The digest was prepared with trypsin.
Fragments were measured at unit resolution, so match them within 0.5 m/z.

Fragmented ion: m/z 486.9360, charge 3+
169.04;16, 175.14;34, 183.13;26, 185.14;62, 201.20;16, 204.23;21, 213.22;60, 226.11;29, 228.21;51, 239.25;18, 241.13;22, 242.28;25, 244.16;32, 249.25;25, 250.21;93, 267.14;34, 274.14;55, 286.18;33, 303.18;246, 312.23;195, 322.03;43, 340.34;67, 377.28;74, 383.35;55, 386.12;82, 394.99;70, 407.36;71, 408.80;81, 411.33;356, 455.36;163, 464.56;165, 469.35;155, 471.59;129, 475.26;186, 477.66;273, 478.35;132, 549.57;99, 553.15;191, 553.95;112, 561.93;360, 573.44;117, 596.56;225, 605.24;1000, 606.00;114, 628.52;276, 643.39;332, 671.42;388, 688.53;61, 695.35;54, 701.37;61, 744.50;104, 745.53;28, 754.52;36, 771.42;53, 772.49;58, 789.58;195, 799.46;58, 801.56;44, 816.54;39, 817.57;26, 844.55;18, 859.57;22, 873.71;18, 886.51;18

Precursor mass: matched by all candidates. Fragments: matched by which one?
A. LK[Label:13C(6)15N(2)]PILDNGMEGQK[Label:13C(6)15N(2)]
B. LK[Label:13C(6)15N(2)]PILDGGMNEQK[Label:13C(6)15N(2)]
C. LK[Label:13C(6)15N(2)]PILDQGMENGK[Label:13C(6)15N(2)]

C

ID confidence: 98%
Peak assignments:
b2 250.21
y7^2 386.12
b7^2 408.80
y4 455.36
b5 573.44
y11-H2O^2 596.56
y11^2 605.24
y6 643.39
b6 688.53
y7 771.42
b7 816.54
b7 isotope 817.57
b8 873.71
y8 886.51